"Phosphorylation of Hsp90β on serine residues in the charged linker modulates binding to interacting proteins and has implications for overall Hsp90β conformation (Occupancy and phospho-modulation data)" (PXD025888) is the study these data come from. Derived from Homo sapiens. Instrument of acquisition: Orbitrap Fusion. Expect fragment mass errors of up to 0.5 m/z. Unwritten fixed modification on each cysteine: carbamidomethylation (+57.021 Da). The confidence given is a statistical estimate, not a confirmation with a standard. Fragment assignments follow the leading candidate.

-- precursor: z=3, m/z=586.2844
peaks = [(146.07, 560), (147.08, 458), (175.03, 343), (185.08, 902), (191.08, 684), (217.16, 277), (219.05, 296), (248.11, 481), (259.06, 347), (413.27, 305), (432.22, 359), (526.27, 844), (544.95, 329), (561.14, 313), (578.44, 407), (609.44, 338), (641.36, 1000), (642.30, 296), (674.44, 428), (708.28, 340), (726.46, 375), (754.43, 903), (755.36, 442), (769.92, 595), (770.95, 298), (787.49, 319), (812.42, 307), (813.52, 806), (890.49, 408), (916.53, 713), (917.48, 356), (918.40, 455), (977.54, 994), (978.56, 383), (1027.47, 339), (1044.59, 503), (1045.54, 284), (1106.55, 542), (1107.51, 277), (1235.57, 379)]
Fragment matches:
y1 +R(+10.01) 185.08
y3 +LD 413.27
y4 +L 526.27
y5 +D 641.36
y6 +I 754.43
y7 +K(+8.01) 890.49
y8 +S 977.54
y9 +E 1106.55
y10 +E 1235.57
y12++ +SE 726.46
y13++ +S 769.92
y14++ +S 813.52
b2 +MS 219.05
a2 191.08
y5 isotope 642.30
y6 isotope 755.36
y8 isotope 978.56
y9 isotope 1107.51
Proposed peptide: MSSSEEESK(+8.01)IDLLDR(+10.01) - 99%
Elemental formula: C58[13C]12H119N13[15N]6O30S
Explained intensity: 55%
Bond coverage: 12 of 14
Protein: Tyrosine--tRNA ligase, cytoplasmic (YARS1, P54577)
Residues: 223-237
Neutral mass: 1755.831 Da